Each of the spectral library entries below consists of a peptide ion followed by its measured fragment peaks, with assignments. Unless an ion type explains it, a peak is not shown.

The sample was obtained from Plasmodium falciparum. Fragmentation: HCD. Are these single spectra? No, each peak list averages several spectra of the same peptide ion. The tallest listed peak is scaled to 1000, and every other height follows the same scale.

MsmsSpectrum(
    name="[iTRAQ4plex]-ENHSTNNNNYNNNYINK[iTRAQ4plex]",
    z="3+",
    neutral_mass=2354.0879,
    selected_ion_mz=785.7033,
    Mz=[110.072,136.076,145.109,229.094,291.215,388.197,388.232,405.259,471.215,471.709,497.259,518.343,525.254,528.236,528.731,576.742,585.256,585.751,594.279,612.286,681.407,695.324,795.450,827.380,828.370,909.494,1006.511,1023.534],
    ab=[286,346,217,225,632,110,237,1000,123,122,203,693,267,147,187,151,250,268,92,127,364,93,210,122,89,165,98,168],
    annotation=["H immonium","Y immonium","cleaved tag","internal-NN","y1","b2","y2-NH3","y2","b7^2+","b7^2+ isotope","a3","y3","b3","b8^2+","b8^2+ isotope","b9-NH3^2+","b9^2+","b9^2+ isotope","b4-H2O","b4","y4","b5-H2O","y5","b6","b6 isotope","y6","y7-NH3","y7"]
)
Certainty: 99%